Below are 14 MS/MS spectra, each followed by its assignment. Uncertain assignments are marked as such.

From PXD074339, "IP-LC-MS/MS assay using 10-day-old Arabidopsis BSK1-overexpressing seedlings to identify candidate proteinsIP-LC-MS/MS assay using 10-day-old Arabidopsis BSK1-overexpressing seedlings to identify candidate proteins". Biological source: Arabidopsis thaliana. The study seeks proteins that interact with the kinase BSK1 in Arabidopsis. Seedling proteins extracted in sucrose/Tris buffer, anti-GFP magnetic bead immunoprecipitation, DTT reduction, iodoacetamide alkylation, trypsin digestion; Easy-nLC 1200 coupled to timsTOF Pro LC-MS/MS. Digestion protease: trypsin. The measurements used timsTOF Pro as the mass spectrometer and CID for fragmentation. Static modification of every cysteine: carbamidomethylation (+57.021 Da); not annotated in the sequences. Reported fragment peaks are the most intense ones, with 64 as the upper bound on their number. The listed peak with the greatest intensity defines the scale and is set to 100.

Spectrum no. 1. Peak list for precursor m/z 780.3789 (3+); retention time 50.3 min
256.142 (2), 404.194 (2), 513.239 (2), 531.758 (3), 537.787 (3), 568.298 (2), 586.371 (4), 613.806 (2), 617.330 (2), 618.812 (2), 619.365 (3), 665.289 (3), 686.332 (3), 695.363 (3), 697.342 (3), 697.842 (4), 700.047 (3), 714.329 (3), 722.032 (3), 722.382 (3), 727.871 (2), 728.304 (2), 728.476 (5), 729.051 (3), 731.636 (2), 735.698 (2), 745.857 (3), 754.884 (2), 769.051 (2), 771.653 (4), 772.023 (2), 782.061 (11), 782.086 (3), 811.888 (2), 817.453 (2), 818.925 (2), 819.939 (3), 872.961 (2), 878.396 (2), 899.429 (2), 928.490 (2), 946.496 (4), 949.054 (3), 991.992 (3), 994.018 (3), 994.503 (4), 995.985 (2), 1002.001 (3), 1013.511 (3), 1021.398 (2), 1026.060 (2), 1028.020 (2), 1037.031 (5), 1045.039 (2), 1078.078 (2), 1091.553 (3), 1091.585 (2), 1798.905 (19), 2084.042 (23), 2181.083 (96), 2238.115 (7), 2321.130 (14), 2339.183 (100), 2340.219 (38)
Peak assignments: y5+ = 586.371, b7-H2O+ = 686.332, b13++ = 697.342, b13++ 13C = 697.842, b14-NH3++ = 745.857, b15++ = 811.888, y8-H2O+ = 928.490, y8+ = 946.496, y15+ = 1798.905, y18+ = 2084.042, y19+ = 2181.083, y20+ = 2238.115
Peptide call: TGPPSTYADKVFENDMNIALR
Reliability: probable, 90%
Calculated mass: 2338.1263 Da
Precursor neutral mass: 2338.115 Da

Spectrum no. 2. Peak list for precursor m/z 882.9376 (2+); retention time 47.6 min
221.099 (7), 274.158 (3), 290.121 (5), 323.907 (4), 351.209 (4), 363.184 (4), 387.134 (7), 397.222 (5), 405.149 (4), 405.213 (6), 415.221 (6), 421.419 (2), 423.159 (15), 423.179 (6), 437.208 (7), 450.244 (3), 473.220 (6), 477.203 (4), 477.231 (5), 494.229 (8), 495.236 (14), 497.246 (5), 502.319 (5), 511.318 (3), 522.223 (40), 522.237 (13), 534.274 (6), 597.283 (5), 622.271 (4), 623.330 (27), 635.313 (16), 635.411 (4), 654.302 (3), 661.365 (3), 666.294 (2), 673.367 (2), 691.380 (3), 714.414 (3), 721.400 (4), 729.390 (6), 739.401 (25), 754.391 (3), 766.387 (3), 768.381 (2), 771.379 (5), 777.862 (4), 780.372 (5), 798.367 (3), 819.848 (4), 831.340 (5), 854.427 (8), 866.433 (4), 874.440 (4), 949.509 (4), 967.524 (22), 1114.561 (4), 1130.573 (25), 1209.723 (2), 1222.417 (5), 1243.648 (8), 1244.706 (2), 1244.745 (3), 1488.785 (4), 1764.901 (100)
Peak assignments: b3-H2O+ = 290.121, b4-H2O+ = 405.149, internal-SDVL = 415.221, b4+ = 423.159, a5+ = 494.229, b5+ = 522.223, b6+ = 635.313, y11++ = 729.390, y5+ = 739.401, b7-H2O+ = 780.372, b7+ = 798.367, y6+ = 854.427, parent-NH3++ = 874.440, y7-H2O+ = 949.509, y7+ = 967.524, y8+ = 1130.573, y9+ = 1243.648
Peptide call: GYSDVLYLDCIYKR
Reliability: secure, 99%
Calculated mass: 1763.8553 Da
Precursor neutral mass: 1763.861 Da

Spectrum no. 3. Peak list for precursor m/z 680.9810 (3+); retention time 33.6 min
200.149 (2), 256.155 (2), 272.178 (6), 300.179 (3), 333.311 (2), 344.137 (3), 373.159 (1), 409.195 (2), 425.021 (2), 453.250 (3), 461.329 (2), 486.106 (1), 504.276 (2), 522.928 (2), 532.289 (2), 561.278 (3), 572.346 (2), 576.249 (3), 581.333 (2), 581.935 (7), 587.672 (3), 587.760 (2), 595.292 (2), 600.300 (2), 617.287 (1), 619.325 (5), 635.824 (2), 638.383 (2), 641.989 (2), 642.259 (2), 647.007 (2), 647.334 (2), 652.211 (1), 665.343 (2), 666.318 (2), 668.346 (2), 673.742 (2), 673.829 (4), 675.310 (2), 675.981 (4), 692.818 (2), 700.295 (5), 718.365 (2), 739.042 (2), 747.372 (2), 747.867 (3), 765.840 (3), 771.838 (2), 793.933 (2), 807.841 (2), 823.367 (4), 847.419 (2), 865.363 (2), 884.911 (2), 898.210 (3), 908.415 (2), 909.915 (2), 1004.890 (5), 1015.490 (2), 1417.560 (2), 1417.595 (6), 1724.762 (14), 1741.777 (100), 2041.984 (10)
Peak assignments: a2+ = 272.178, b2+ = 300.179, internal-PNIQ = 453.250, y5+ = 532.289, y10++ = 587.760, y6+ = 619.325, parent-NH3+++ = 675.310, y12-H2O++ = 700.295, y13++ = 765.840, y12+ = 1417.560, y15-NH3+ = 1724.762, y15+ = 1741.777
Peptide call: WLPNIQDCEEHSAQSAR
Reliability: probable, 90%
Calculated mass: 2039.9119 Da
Precursor neutral mass: 2039.921 Da

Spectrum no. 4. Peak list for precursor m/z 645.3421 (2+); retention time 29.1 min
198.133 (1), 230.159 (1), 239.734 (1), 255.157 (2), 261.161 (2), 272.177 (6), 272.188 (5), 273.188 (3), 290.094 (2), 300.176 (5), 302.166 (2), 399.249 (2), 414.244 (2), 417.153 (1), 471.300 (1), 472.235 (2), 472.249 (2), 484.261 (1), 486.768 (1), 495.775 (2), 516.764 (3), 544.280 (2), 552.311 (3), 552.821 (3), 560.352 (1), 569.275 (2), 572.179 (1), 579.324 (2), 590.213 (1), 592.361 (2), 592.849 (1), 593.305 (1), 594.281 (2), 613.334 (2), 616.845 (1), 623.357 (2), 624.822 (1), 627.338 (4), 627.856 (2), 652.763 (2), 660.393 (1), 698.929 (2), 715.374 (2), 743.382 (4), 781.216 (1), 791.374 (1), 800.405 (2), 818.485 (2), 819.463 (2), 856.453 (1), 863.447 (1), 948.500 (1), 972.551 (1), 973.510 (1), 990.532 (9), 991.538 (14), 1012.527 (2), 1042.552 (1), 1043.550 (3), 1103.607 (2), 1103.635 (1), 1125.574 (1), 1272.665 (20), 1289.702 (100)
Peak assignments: a2+ = 272.177, b2+ = 300.176, y9-H2O++ = 486.768, y9++ = 495.775, y10++ = 552.311, b7+ = 800.405, y7+ = 818.485, y9-NH3+ = 973.510, y9+ = 990.532, b9+ = 1042.552, y10+ = 1103.607, b10-H2O+ = 1125.574, parent+ = 1289.702
Peptide call: WIGDATRLETK
Reliability: probable, 90%
Calculated mass: 1288.6776 Da
Precursor neutral mass: 1288.670 Da

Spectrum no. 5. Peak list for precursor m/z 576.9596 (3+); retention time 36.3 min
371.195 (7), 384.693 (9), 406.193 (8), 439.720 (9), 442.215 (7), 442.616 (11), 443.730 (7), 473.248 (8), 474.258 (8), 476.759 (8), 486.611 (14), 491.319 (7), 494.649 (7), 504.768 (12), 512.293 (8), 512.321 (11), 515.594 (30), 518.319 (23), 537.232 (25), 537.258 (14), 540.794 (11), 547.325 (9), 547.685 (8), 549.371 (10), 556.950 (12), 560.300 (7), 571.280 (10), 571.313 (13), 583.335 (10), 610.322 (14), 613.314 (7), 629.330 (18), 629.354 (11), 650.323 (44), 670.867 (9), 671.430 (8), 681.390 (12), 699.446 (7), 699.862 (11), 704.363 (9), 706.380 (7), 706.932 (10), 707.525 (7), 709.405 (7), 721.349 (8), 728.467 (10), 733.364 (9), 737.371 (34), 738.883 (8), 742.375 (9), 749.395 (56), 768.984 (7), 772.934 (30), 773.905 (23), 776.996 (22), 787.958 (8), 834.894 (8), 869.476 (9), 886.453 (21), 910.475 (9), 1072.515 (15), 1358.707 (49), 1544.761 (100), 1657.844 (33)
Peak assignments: b4+ = 371.195, y3+ = 406.193, y7++ = 443.730, y13+++ = 515.594, y4+ = 537.232, y10++ = 629.330, y5+ = 650.323, y12++ = 737.371, y6+ = 749.395, y7+ = 886.453, y8+ = 1072.515, y11+ = 1358.707, y13+ = 1544.761, y14+ = 1657.844
Peptide call: ALADTGKWHVIMACR
Reliability: secure, 99%
Calculated mass: 1727.8600 Da
Precursor neutral mass: 1727.857 Da

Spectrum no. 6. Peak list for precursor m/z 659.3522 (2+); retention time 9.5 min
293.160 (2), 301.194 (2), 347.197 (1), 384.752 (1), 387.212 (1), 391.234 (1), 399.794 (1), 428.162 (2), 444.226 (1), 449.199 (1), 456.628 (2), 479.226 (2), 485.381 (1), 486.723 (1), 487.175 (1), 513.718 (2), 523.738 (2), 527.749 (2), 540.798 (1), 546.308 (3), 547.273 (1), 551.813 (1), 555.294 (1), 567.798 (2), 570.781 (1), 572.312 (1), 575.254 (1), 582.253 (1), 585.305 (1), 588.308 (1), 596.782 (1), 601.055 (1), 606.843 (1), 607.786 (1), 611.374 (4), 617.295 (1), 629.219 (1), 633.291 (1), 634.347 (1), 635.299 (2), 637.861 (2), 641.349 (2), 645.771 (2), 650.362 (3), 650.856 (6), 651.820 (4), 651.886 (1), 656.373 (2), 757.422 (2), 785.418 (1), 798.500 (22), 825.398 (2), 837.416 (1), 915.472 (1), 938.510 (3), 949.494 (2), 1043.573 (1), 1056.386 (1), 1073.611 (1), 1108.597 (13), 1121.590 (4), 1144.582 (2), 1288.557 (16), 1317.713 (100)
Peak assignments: b5+ = 585.305, y5+ = 634.347, a7+ = 757.422, b7+ = 785.418
Peptide call: GREELVTEKEK
Reliability: probable, 90%
Calculated mass: 1316.6936 Da
Precursor neutral mass: 1316.690 Da

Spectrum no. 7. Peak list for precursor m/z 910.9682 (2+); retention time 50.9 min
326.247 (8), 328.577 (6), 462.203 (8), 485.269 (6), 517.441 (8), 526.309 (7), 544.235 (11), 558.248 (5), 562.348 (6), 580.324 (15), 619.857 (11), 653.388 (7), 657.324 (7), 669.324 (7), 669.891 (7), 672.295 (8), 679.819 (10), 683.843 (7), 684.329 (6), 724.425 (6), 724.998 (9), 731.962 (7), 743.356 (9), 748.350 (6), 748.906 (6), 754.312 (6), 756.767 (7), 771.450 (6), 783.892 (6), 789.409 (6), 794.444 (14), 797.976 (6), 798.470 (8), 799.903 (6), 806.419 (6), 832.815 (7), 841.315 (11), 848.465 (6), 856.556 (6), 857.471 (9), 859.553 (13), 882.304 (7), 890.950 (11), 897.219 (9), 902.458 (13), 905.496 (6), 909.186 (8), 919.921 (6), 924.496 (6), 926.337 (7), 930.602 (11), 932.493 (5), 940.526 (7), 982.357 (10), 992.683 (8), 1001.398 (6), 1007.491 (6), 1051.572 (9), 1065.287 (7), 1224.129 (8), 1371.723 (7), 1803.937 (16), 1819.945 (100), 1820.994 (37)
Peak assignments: b3+ = 326.247, y12++ = 748.350, y6+ = 794.444, parent-NH3++ = 902.458
Peptide call: ILVEEDAQELTELYR
Reliability: uncertain, 60%
Next best: another sequence or form - uncertain, 40%
Precursor neutral mass: 1819.922 Da

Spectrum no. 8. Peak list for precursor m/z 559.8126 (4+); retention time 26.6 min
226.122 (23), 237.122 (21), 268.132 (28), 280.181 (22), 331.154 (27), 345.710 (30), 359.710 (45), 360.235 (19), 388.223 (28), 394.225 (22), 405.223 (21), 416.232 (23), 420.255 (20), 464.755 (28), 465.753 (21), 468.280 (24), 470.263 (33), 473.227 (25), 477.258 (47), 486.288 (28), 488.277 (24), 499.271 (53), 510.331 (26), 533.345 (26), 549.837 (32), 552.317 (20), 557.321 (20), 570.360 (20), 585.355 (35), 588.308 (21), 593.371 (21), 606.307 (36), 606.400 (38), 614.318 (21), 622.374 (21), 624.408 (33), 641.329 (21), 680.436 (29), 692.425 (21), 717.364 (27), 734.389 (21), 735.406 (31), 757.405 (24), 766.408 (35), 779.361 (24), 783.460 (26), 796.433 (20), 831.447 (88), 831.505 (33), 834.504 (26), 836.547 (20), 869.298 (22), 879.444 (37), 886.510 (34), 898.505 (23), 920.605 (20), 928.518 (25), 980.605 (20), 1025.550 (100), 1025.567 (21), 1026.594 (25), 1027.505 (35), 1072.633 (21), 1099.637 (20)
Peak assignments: b7-NH3++ = 359.710, y7++ = 416.232, y8++ = 464.755, y4+ = 477.258, y5+ = 606.307, y6-NH3+ = 717.364, y6+ = 734.389, y7+ = 831.447, b8+ = 834.504, y8+ = 928.518, y9+ = 1025.550
Peptide call: GRPKAPQVYTIPPPKEQMAK
Reliability: probable, 90%
Calculated mass: 2235.2198 Da
Precursor neutral mass: 2235.221 Da

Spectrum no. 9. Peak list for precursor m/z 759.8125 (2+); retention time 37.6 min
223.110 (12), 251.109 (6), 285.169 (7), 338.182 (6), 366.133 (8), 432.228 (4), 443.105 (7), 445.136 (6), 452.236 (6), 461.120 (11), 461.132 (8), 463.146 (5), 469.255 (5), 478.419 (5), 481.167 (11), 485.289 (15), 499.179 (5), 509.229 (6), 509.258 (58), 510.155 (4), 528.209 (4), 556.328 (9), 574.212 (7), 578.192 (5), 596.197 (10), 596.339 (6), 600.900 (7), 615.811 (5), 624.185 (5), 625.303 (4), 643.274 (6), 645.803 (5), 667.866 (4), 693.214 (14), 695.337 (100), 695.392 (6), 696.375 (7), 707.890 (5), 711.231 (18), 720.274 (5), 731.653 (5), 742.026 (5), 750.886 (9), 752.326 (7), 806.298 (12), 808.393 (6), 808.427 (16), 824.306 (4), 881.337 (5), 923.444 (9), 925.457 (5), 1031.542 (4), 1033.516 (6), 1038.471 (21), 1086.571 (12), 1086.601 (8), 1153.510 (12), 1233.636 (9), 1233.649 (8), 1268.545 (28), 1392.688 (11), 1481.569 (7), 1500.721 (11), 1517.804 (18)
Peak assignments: a2+ = 223.110, b2+ = 251.109, y2+ = 338.182, b3+ = 366.133, y3+ = 452.236, internal-DDDD = 461.120, b4-H2O+ = 463.146, b4+ = 481.167, y4+ = 509.258, b5+ = 596.197, b6-H2O+ = 693.214, y5+ = 695.337, b6+ = 711.231, b7-H2O+ = 806.298, y6+ = 808.427, b7+ = 824.306, y7+ = 923.444, y8+ = 1038.471, y9+ = 1153.510, y10+ = 1268.545
Peptide call: SYDDDDIWGNYR
Reliability: probable, 90%
Calculated mass: 1517.6059 Da
Precursor neutral mass: 1517.610 Da

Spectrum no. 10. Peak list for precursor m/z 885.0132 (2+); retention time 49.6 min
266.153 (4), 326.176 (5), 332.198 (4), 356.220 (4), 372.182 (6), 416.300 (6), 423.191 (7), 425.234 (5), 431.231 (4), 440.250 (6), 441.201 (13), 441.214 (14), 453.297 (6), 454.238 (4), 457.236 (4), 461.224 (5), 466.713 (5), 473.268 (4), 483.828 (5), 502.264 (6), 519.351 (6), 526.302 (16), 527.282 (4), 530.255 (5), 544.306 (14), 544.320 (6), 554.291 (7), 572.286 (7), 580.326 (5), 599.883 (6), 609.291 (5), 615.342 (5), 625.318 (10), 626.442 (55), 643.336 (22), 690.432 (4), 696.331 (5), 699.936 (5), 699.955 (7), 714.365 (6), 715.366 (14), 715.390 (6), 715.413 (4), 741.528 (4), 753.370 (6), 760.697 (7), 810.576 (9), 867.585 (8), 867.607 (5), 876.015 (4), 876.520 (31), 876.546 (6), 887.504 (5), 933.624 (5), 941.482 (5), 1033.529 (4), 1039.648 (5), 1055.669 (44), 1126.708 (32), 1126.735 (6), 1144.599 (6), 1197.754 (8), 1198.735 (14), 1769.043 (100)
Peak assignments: b3+ = 372.182, y3+ = 416.300, b4-H2O+ = 441.201, a5+ = 544.306, b5-H2O+ = 554.291, b5+ = 572.286, a6+ = 615.342, b6-H2O+ = 625.318, y5+ = 626.442, b6+ = 643.336, y14-H2O++ = 690.432, b7+ = 714.365, y7+ = 810.576, y8+ = 867.585, parent-H2O++ = 876.015, parent-NH3++ = 876.520, b10-H2O+ = 941.482, y10+ = 1055.669, y11+ = 1126.708, y12+ = 1197.754, parent+ = 1769.043
Peptide call: EIESLAASTGALPLLKR
Reliability: probable, 90%
Calculated mass: 1768.0094 Da
Precursor neutral mass: 1768.012 Da

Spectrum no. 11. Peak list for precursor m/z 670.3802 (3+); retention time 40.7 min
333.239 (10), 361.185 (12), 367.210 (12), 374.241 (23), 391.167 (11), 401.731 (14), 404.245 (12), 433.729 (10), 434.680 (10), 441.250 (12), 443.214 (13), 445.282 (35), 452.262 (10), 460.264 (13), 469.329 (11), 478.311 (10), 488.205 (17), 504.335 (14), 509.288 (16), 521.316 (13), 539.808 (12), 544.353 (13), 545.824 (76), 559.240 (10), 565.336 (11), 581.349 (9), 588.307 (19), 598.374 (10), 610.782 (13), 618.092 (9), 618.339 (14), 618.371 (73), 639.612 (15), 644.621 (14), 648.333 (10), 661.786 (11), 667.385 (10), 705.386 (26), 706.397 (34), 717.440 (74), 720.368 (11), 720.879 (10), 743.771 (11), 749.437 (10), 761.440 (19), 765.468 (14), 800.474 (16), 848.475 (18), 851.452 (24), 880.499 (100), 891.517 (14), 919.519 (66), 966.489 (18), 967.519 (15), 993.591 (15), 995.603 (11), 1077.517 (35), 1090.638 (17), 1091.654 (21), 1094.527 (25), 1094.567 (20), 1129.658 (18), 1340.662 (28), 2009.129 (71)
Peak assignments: b3-NH3+ = 367.210, b8++ = 460.264, y9++ = 545.824, b10++ = 565.336, b5-NH3+ = 581.349, internal-PLYVD = 588.307, b5+ = 598.374, y5+ = 618.371, y12++ = 706.397, y6+ = 717.440, b6+ = 761.440, b7+ = 848.475, y7+ = 880.499, a8+ = 891.517, b8+ = 919.519, y8+ = 993.591, y9+ = 1090.638, b10+ = 1129.658
Peptide call: LRNLTYSAPLYVDVTKR
Reliability: probable, 90%
Calculated mass: 2008.1106 Da
Precursor neutral mass: 2008.119 Da

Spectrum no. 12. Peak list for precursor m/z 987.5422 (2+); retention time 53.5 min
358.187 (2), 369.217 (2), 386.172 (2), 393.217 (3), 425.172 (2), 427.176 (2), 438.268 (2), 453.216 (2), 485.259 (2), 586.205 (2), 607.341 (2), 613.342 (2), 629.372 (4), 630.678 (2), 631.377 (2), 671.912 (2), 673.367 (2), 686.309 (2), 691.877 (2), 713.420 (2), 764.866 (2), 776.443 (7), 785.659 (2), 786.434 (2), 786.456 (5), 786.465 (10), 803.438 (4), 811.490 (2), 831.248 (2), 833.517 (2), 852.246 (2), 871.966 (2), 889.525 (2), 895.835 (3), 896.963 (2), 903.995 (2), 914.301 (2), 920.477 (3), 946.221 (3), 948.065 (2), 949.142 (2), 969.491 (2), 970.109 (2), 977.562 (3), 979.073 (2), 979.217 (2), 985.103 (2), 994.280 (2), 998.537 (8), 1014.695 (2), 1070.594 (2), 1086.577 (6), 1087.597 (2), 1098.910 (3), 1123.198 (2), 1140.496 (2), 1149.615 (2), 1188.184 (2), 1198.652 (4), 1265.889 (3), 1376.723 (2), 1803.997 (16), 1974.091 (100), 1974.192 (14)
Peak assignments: b4+ = 369.217, b6+ = 629.372, y12++ = 673.367, b7+ = 776.443, y7+ = 786.456, y14++ = 803.438, b8+ = 889.525, y9+ = 998.537, y11+ = 1198.652, y16+ = 1803.997, parent+ = 1974.091
Peptide call: GLPTLFFISPDPSKDAIR
Reliability: probable, 90%
Calculated mass: 1973.0622 Da
Precursor neutral mass: 1973.070 Da

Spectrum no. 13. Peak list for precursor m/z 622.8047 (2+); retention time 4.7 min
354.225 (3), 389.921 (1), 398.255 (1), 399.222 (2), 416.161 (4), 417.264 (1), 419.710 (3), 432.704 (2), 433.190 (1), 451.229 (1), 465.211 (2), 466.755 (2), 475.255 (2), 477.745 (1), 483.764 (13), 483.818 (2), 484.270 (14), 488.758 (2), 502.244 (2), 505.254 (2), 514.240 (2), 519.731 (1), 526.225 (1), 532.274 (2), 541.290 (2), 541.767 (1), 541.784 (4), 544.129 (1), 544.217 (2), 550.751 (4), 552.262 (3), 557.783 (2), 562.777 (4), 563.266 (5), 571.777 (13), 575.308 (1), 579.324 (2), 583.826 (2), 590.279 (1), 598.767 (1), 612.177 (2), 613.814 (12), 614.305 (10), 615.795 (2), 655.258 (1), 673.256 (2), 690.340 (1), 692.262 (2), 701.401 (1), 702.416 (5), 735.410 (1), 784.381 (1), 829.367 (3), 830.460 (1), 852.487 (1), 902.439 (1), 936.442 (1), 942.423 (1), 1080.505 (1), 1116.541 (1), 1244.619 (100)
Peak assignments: b3+ = 416.161, y8-NH3++ = 475.255, y8++ = 483.764, y8++ 13C = 484.270, b8++ = 514.240, y9-H2O++ = 532.274, b4+ = 544.217, b5-H2O+ = 655.258, y6+ = 701.401, b6+ = 829.367, b9-H2O+ = 1080.505, parent+ = 1244.619
Peptide call: YDHQERPTAK
Reliability: probable, 90%
Calculated mass: 1243.5945 Da
Precursor neutral mass: 1243.595 Da

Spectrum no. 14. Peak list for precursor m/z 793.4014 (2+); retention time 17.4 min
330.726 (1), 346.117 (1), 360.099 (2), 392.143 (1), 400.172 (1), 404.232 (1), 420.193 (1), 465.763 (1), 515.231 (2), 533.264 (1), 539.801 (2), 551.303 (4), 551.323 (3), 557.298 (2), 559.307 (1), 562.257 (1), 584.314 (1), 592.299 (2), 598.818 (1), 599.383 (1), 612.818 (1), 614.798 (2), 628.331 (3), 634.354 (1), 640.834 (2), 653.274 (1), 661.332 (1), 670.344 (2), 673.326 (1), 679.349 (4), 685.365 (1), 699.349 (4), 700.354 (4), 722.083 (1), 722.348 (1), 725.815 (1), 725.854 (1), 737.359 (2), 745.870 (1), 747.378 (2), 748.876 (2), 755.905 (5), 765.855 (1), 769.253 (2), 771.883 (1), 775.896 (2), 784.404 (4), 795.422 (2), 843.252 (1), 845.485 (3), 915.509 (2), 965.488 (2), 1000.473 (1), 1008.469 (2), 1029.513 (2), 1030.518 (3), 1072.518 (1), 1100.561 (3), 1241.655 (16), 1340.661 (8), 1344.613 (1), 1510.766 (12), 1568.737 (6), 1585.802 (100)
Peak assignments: y6+ = 533.264, b5+ = 557.298, b13++ = 699.349, b14-NH3++ = 747.378, parent-H2O++ = 784.404, y10+ = 1029.513, y11+ = 1100.561, b12+ = 1340.661, y13+ = 1344.613, b14+ = 1510.766, parent+ = 1585.802
Peptide call: IKEDAPRQDESAGLG
Reliability: probable, 90%
Calculated mass: 1584.7744 Da
Precursor neutral mass: 1584.788 Da